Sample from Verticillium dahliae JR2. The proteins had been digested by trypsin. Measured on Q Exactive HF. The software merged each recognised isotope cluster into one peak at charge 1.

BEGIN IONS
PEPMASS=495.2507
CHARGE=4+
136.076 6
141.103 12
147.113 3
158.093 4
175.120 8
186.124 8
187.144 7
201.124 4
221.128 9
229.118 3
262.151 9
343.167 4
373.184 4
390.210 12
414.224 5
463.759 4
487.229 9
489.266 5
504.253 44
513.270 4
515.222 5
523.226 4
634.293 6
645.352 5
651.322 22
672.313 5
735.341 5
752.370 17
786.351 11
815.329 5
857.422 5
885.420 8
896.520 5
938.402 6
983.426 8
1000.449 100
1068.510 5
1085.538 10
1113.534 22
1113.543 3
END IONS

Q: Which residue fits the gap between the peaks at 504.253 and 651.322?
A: The difference is 147.069, which corresponds to phenylalanine (F), residue mass 147.068.

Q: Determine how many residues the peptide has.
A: Its length is 16 residues.

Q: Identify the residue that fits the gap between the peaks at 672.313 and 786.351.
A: The spacing of 114.038 matches asparagine (N), whose residue mass is 114.043.

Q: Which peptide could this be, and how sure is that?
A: [+57.0215]-KYEGHNVDILTFNQSR 85%

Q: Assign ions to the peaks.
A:
1000.45 b8
504.25 y4
651.32 y5
1113.53 b9
752.37 y6
390.21 y3
786.35 b6
1085.54 a9
262.15 y2
487.23 y4-17
983.43 b8-17
175.12 y1
186.12 b1
885.42 b7
634.29 y5-17
136.08 Imm-Y
735.34 y6-17
672.31 b5
857.42 a7
158.09 y1-17
201.12 int. DI-28
373.18 y3-17
229.12 int. DI

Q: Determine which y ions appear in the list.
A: y1, y2, y3, y4, y5 and y6.

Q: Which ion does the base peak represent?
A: m/z 1000.449 is labelled b8, which refers to the first 8 residues (KYEGHNVD), charge 1+.

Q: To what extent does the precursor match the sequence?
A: From the calculated m/z, 495.2499, an error of +1.6 ppm follows.

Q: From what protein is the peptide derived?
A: UTP--glucose-1-phosphate uridylyltransferase (VDGE_03025, A0A444RQJ9), residues 266 to 281; number of other genes with the same peptide: 1.